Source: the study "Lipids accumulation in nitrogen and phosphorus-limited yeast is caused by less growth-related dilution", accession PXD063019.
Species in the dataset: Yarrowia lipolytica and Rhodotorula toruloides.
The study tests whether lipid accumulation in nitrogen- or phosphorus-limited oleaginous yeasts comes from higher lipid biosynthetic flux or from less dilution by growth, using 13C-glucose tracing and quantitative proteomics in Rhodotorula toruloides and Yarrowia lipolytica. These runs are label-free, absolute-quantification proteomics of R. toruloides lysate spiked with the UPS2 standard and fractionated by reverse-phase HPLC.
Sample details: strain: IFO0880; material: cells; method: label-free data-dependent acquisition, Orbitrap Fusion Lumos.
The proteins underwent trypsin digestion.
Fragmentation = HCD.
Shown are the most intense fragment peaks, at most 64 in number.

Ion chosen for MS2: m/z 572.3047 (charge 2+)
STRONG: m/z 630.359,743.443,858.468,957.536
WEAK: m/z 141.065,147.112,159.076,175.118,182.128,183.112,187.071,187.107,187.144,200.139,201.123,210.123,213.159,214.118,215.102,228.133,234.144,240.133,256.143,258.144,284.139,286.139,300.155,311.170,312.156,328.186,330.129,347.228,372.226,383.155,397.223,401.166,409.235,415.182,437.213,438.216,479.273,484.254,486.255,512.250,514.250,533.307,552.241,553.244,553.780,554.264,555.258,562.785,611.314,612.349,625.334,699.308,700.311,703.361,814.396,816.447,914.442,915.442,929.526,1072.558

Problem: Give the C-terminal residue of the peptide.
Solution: K, that is, lysine.

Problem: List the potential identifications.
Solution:
* ADVDIPWISK (firm, 99%)

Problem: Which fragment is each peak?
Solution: {"147.112": "y1", "159.076": "a2", "183.112": "int(IS-H2O)", "187.071": "b2", "187.107": "int(DV-CO)", "201.123": "int(IS)", "215.102": "int(DV)", "234.144": "y2", "256.143": "int(PW-CO)", "258.144": "a3", "284.139": "int(PW)", "286.139": "b3", "328.186": "int(VDI)", "330.129": "int(DVD)", "347.228": "y3", "372.226": "y6²⁺", "383.155": "b4-H2O", "397.223": "int(IPW)", "401.166": "b4", "479.273": "y8²⁺", "484.254": "int(PWIS)", "486.255": "a5", "512.250": "int(DIPW)", "514.250": "b5", "533.307": "y4", "612.349": "y5-H2O", "630.359": "y5", "743.443": "y6", "858.468": "y7", "957.536": "y8", "1072.558": "y9"}

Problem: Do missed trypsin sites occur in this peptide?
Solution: None present.

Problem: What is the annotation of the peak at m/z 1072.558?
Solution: The ion y9 gives the peak at m/z 1072.558; it corresponds to the last 9 residues (DVDIPWISK), charge 1+.